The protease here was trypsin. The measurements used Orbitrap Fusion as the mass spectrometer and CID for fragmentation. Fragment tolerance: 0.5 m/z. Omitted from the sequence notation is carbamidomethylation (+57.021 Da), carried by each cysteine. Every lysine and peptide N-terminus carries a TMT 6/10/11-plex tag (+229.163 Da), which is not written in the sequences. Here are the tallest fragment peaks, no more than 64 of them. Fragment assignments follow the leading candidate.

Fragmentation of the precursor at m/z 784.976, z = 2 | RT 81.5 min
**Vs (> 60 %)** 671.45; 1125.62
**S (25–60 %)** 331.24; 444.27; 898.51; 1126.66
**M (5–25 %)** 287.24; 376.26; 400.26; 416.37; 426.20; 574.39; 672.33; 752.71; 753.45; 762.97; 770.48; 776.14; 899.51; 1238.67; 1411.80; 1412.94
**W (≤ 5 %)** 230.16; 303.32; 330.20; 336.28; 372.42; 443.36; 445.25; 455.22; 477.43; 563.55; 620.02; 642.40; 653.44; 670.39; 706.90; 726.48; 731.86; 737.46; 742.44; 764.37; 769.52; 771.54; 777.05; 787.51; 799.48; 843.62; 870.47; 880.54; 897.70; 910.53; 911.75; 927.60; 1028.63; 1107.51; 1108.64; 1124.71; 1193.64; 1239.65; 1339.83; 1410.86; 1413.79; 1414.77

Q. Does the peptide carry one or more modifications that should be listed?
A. Modifications to report: none.

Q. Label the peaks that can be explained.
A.
  376.26 y1 +K
  477.43 y2 +T
  574.39 y3 +P
  671.45 y4 +P
  799.48 y5 +Q
  400.26 y5^2
  1125.62 y8 +PTQ
  563.55 y8^2
  1238.67 y9 +I
  620.02 y9^2
  331.24 b1 +T
  444.27 b2 +I
  642.40 b4 +PT
  770.48 b5 +Q
  898.51 b6 +Q
  1193.64 b9 +PPT
  910.53 y6-NH3
  455.22 y6-H2O^2
  1108.64 y8-NH3
  426.20 b2-H2O
  753.45 b5-NH3
  880.54 b6-H2O
  303.32 a1
  416.37 a2
  742.44 a5
  870.47 a6
  776.14 precursor-H2O^2
  445.25 b2+i
  672.33 y4+i
  771.54 b5+i
  899.51 b6+i
  1126.66 y8+i
  1239.65 y9+i

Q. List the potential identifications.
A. TIPTQQPPTK (prob. 0.99)

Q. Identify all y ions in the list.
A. y1, y2, y3, y4, y5, y8 and y9.

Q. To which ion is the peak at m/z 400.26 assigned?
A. The peak at m/z 400.26 is the ion y5^2, which here means the last 5 residues (QPPTK), charge 2+.

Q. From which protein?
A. SH3 domain-containing protein 19 (SH3D19, Q5HYK7), residues 332 to 341.